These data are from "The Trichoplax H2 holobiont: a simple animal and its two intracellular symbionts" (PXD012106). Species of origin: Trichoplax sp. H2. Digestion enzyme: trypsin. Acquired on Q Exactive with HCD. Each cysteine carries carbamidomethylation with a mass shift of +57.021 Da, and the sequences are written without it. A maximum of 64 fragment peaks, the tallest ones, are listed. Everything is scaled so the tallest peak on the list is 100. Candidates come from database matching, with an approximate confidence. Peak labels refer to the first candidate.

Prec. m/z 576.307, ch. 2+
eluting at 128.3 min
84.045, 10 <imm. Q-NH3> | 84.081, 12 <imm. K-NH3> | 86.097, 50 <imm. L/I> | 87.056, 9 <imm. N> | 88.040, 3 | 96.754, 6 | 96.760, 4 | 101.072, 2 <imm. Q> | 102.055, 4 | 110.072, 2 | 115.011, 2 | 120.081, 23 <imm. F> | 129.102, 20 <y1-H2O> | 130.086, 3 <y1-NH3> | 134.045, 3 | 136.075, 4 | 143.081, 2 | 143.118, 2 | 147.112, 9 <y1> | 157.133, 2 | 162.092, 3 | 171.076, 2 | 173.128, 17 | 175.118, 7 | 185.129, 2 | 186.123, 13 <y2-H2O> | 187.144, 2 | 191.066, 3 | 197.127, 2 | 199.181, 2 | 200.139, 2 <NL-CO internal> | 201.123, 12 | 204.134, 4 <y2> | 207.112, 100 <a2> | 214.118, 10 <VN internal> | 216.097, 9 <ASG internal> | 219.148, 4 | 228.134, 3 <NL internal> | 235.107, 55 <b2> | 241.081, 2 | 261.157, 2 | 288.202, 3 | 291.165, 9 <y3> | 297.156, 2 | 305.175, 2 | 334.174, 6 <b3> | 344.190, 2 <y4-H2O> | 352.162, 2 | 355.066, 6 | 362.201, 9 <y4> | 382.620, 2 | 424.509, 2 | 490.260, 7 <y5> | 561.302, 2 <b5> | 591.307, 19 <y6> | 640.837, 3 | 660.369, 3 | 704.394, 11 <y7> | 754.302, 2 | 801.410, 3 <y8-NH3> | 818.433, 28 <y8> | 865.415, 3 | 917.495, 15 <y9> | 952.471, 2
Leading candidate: SFVNLTQASGK [99%]
Mods: none
Chemical formula: C50H82N14O17
Explained intensity: 78%
Bonds covered: 9 of 10
Measured neutral mass: 1150.599 Da
Order not shown by the fragments: S1-F2